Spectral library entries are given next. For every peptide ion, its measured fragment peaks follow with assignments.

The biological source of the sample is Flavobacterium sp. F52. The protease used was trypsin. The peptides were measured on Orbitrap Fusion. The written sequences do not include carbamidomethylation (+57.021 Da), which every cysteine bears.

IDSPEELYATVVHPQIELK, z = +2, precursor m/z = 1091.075
{227.102, 16} int PE
{297.173, 12}
{326.240, 8}
{342.182, 11}
{356.146, 8} int PEE
{386.187, 13}
{389.237, 8} y3
{400.172, 9}
{415.191, 16}
{425.168, 5}
{441.237, 7}
{468.247, 5} int PQIE
{469.233, 8}
{475.277, 5}
{477.242, 6}
{487.221, 6}
{524.228, 6} b5-H2O
{525.233, 11}
{530.222, 6}
{542.246, 9} b5
{549.228, 5}
{556.270, 12}
{558.199, 16}
{559.195, 8}
{585.284, 11}
{589.248, 5}
{592.296, 8}
{626.285, 8}
{644.292, 24}
{654.284, 15}
{660.339, 5}
{671.289, 50} b6
{673.291, 15}
{692.337, 7}
{697.322, 8}
{699.869, 9}
{705.329, 6}
{709.453, 9}
{727.437, 100} y6
{729.426, 6}
{739.369, 7}
{740.909, 7}
{751.434, 7}
{755.331, 9}
{755.933, 9} y13^2
{756.367, 5}
{757.383, 5}
{766.367, 11} b7-H2O
{773.362, 5}
{777.341, 8}
{784.372, 8} b7
{785.378, 12}
{786.440, 5}
{792.361, 7}
{796.455, 5}
{815.427, 9}
{820.951, 14}
{834.445, 10}
{846.356, 7}
{846.477, 8} y7-H2O
{860.447, 11}
{864.492, 10} y7
{873.451, 8}
{894.955, 10}
{904.469, 5}
{905.390, 8}
{905.940, 8}
{913.500, 7}
{925.015, 11}
{930.437, 11}
{933.505, 58} y16^2
{947.427, 35} b8
{960.978, 12}
{963.564, 49} y8
{964.548, 15}
{968.012, 8} y17-H2O^2
{977.018, 32} y17^2
{977.517, 44} y17^2+i
{999.151, 5}
{1018.470, 14} b9
{1018.513, 15}
{1024.513, 8}
{1028.571, 5}
{1039.521, 7}
{1062.638, 16} y9
{1069.531, 13}
{1076.076, 9}
{1082.087, 10}
{1082.572, 34} precursor-NH3^2
{1083.562, 18}
{1093.839, 6}
{1094.053, 7}
{1103.517, 6}
{1119.550, 7}
{1121.528, 11}
{1163.677, 27} y10
{1201.595, 5}
{1234.714, 5} y11
{1398.766, 17}
{1455.709, 5}
Assignment confidence: 99%

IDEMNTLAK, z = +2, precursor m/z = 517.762
{217.083, 3}
{245.076, 5}
{288.130, 4}
{313.153, 10}
{316.127, 4}
{329.184, 6} int NTL
{340.151, 6} b3-H2O
{344.709, 5}
{358.159, 8} b3
{358.688, 5}
{362.205, 7}
{363.161, 4}
{371.155, 5}
{389.166, 5}
{391.195, 8}
{399.210, 11}
{400.196, 5}
{400.225, 4}
{401.171, 4}
{401.179, 6}
{401.191, 4}
{403.272, 4}
{409.209, 4}
{412.154, 4}
{421.167, 4}
{431.159, 3}
{432.242, 9}
{432.276, 6} y4
{434.260, 4}
{453.648, 4}
{453.748, 5}
{458.177, 9}
{461.737, 3}
{462.771, 3}
{472.204, 6}
{472.237, 5}
{474.237, 4}
{481.719, 4}
{484.195, 4}
{487.748, 4}
{488.251, 8}
{495.259, 6}
{496.237, 4}
{496.784, 5}
{500.259, 4}
{501.239, 4}
{503.283, 12}
{509.259, 7}
{509.290, 5}
{510.233, 7}
{512.294, 12}
{529.294, 4} y5-NH3
{530.247, 30}
{546.323, 26} y5
{547.336, 5}
{571.259, 5}
{571.315, 4}
{573.201, 13}
{579.277, 4}
{589.260, 4}
{591.206, 18}
{611.358, 29}
{618.311, 4}
{618.352, 5}
{629.318, 14}
{629.351, 4}
{634.331, 3}
{646.349, 6}
{659.265, 5}
{660.328, 21}
{666.345, 22}
{675.389, 5}
{677.362, 21} y6
{686.275, 4} b6-H2O
{692.371, 4}
{698.339, 6}
{716.349, 23}
{719.395, 4}
{720.396, 8}
{724.442, 7}
{735.373, 4}
{753.386, 5}
{758.298, 4}
{771.351, 4}
{773.351, 4}
{775.319, 6}
{789.368, 45}
{792.396, 4}
{795.416, 6}
{795.440, 4}
{804.446, 5}
{806.406, 63} y7
{816.378, 5}
{817.396, 32}
{832.475, 5}
{833.472, 10}
{851.422, 50}
{903.425, 12} y8-H2O
{921.429, 100} y8
{936.438, 12}
Assignment confidence: 99%

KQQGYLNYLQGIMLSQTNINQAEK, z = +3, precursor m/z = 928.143
{216.144, 7}
{299.174, 7}
{333.166, 8}
{342.150, 7}
{347.195, 14} y3
{405.208, 12}
{475.255, 13} y4
{484.749, 12}
{498.250, 30} b8^2
{519.232, 7}
{523.762, 8}
{532.290, 7}
{540.789, 12}
{541.302, 12}
{554.791, 15} b9^2
{558.771, 12}
{563.305, 8}
{567.277, 21}
{567.786, 11}
{583.259, 7}
{589.294, 41} y5
{591.815, 7}
{605.302, 29} b5
{606.314, 9}
{607.322, 10}
{614.806, 9} y11-NH3^2
{618.822, 23} b10^2
{623.330, 12} y11^2
{623.828, 16} y11^2+i
{630.314, 16}
{632.354, 8}
{638.823, 25} b11-NH3^2
{640.318, 17}
{647.332, 72} b11^2
{647.831, 100} b11^2+i
{655.799, 7}
{680.335, 11} y12-NH3^2
{680.858, 11}
{681.362, 14}
{688.839, 16} y12^2
{689.876, 48}
{695.866, 11}
{702.376, 11} y6
{703.874, 74} b12^2
{713.352, 12}
{718.391, 9} b6
{719.863, 11}
{737.456, 8}
{745.389, 9} y13^2
{745.886, 11} y13^2+i
{752.368, 7}
{755.353, 9}
{755.395, 20}
{760.372, 16}
{760.881, 19} b13-NH3^2
{769.344, 8}
{769.389, 46} b13^2
{770.402, 11}
{790.869, 8}
{801.948, 8}
{812.444, 12}
{816.419, 45} y7
{825.935, 16} b14^2
{826.435, 27} b14^2+i
{829.406, 8} y15-NH3^2
{832.431, 23} b7
{837.925, 7} y15^2
{848.426, 10}
{869.950, 17}
{870.977, 7}
{894.476, 7} y16^2
{899.454, 8} y8-H2O
{909.771, 7}
{911.119, 11}
{915.107, 7}
{916.799, 9}
{917.466, 65} y8
{917.527, 7}
{917.824, 7}
{922.144, 9} precursor-H2O^3
{922.471, 22} precursor-NH3^3
{925.481, 13}
{929.962, 24}
{930.432, 21}
{930.450, 23}
{933.490, 11} b16^2
{933.983, 15}
{984.504, 17}
{995.493, 9} b8
{997.494, 9}
{1025.514, 8}
{1027.533, 8}
{1045.521, 35} y9
{1046.545, 9}
{1098.067, 15}
{1108.581, 13} b9
{1132.555, 46} y10
{1228.634, 9} y11-NH3
{1245.643, 19} y11
{1377.688, 9}
Assignment confidence: 99%

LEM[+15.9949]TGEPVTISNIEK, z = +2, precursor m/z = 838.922
{276.152, 4} y2
{313.111, 3}
{366.173, 3}
{389.237, 4} y3
{390.171, 12} b3
{402.198, 3}
{412.180, 3}
{417.140, 5}
{430.192, 4}
{435.154, 10} int EM[+15.9949]TG
{464.220, 2}
{485.237, 2}
{491.217, 10} b4
{499.215, 3}
{503.282, 3} y4
{504.213, 4}
{530.245, 5}
{531.238, 3}
{543.209, 2}
{546.190, 2}
{548.238, 15} b5
{564.198, 4}
{582.247, 3}
{588.235, 3}
{590.314, 20} y5
{613.284, 5} b6-CH4SO
{614.269, 4}
{618.285, 4}
{644.349, 3} y12^2
{649.282, 10} a6
{652.329, 2}
{659.268, 16} b6-H2O
{677.279, 46} b6
{679.332, 4}
{680.271, 4}
{697.286, 3}
{700.838, 2}
{703.400, 7} y6
{704.392, 3}
{705.416, 3}
{708.854, 8} y13-H2O^2
{709.348, 5} y13-NH3^2
{710.341, 3}
{717.859, 23} y13^2
{718.358, 23} y13^2+i
{719.323, 2}
{722.812, 3}
{723.314, 3}
{745.352, 3}
{747.335, 3}
{755.381, 3}
{757.354, 3}
{758.320, 3}
{758.426, 3}
{760.855, 3}
{775.350, 3}
{777.374, 3}
{782.376, 8} y14^2
{793.350, 2}
{796.307, 3}
{799.815, 4}
{801.810, 3}
{802.836, 5}
{804.444, 19} y7
{806.464, 4}
{806.918, 7} precursor-CH4SO^2
{811.352, 5}
{816.328, 2}
{817.324, 5}
{817.851, 4}
{818.334, 8}
{818.864, 3}
{820.913, 7}
{821.367, 2}
{824.375, 7}
{829.873, 2}
{829.914, 9} precursor-H2O^2
{830.417, 19} precursor-NH3^2
{830.878, 3}
{831.407, 14}
{831.843, 3}
{831.891, 8}
{832.426, 6}
{832.904, 10}
{835.412, 2}
{840.906, 32}
{841.352, 4}
{841.419, 100}
{841.493, 3}
{866.368, 3}
{873.400, 4} b8
{971.436, 3}
{986.009, 3}
{1000.565, 71} y9
{1059.496, 3}
{1129.602, 3} y10
{1186.626, 4} y11
{1187.621, 4} y11+i
{1246.568, 3}
{1248.548, 3}
Assignment confidence: 99%

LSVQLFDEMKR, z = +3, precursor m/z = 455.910
{200.139, 4}
{237.688, 5}
{254.186, 5}
{273.149, 5} y4-H2O^2
{281.139, 5}
{297.138, 6}
{302.164, 5}
{310.557, 4}
{315.166, 16} int SVQ
{316.176, 5}
{338.202, 5}
{341.179, 6}
{342.060, 5}
{343.161, 5}
{374.644, 5}
{376.187, 7} int LFD
{376.607, 7}
{386.143, 5}
{389.672, 5}
{391.165, 5}
{395.683, 5}
{399.129, 5}
{410.202, 5}
{411.650, 5}
{413.040, 4}
{413.193, 9} y6^2
{413.700, 13}
{417.228, 5} y3-NH3
{422.185, 7}
{422.544, 5}
{425.139, 8}
{425.669, 5}
{427.197, 5}
{427.653, 5}
{428.175, 5}
{428.250, 5} b4
{433.266, 5}
{434.166, 5}
{434.255, 23} y3
{434.975, 5}
{439.232, 4}
{441.128, 5}
{442.219, 7}
{442.690, 7}
{444.869, 5}
{446.204, 5}
{446.694, 6}
{450.697, 7}
{451.213, 7}
{468.196, 10}
{469.743, 34} y7^2
{474.264, 7}
{486.231, 6}
{496.312, 7}
{496.575, 5}
{501.222, 4}
{505.217, 5}
{510.214, 4}
{520.242, 4}
{524.766, 68} y8-H2O^2
{525.261, 100} y8-NH3^2
{533.768, 53} y8^2
{540.759, 5}
{542.771, 6}
{545.281, 6} y4-H2O
{546.278, 7} y4-NH3
{548.260, 5}
{559.213, 5}
{563.297, 40} y4
{565.786, 9}
{566.286, 12}
{575.810, 5}
{579.753, 5}
{582.730, 4}
{583.301, 20} y9^2
{583.779, 9}
{599.314, 5}
{612.292, 4}
{615.282, 6}
{619.726, 5}
{625.161, 4}
{626.819, 24} y10^2
{633.265, 6}
{656.272, 4}
{656.317, 4}
{660.313, 9} y5-H2O
{661.297, 7} y5-NH3
{678.326, 68} y5
{680.313, 15}
{688.353, 8}
{696.810, 4}
{712.873, 7}
{825.391, 95} y6
{827.386, 14}
{884.369, 5}
{938.474, 71} y7
{948.456, 9}
{1049.518, 11} y8-NH3
{1066.533, 21} y8
{1067.522, 12}
Assignment confidence: 99%

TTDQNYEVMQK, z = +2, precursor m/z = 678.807
{226.083, 21}
{258.145, 19} y2-NH3
{278.116, 27}
{279.109, 26}
{281.088, 19}
{295.108, 20}
{300.119, 39} b3-H2O
{301.154, 24}
{304.144, 21}
{313.114, 17}
{332.159, 27}
{370.170, 29}
{406.171, 17} int QNY
{406.212, 59} y3
{406.250, 20}
{407.157, 19} int NYE
{408.150, 20}
{415.127, 21}
{422.152, 20}
{429.132, 23}
{438.247, 20}
{445.194, 22}
{457.210, 20}
{470.670, 22}
{484.544, 20}
{486.660, 18}
{491.191, 16}
{497.254, 28}
{498.228, 19}
{505.231, 24}
{505.280, 100} y4
{520.239, 54} y8^2
{532.220, 39}
{533.193, 16}
{540.660, 18}
{542.742, 20}
{548.234, 26}
{560.240, 29} b5
{572.767, 24}
{576.715, 24}
{579.278, 18}
{595.782, 23}
{605.284, 55}
{607.711, 23}
{615.301, 28}
{616.292, 24}
{618.259, 16}
{619.781, 25} y10-NH3^2
{621.176, 21}
{627.261, 18}
{628.253, 18}
{628.288, 28} y10^2
{628.768, 42}
{630.758, 24}
{633.383, 20}
{634.226, 37}
{634.317, 28}
{634.324, 48} y5
{634.344, 39}
{635.286, 17}
{640.760, 22}
{641.299, 20}
{642.282, 16}
{642.626, 26}
{643.246, 53}
{648.300, 18}
{648.794, 25}
{649.244, 16}
{650.243, 38}
{652.282, 19}
{652.342, 16}
{656.761, 20}
{656.814, 24}
{657.258, 41}
{661.325, 20}
{669.328, 16}
{670.266, 21}
{670.297, 56} precursor-NH3^2
{670.340, 22}
{670.715, 19}
{671.753, 32}
{671.783, 52}
{680.662, 36}
{695.341, 17}
{752.282, 18}
{755.370, 46}
{797.385, 69} y6
{802.364, 18}
{809.354, 23}
{854.341, 20}
{869.381, 21}
{877.286, 16}
{900.432, 26}
{903.293, 16}
{911.416, 52} y7
{912.438, 32}
{934.398, 18}
{1008.451, 28}
{1154.517, 54} y9
{1156.520, 27}
Assignment confidence: 99%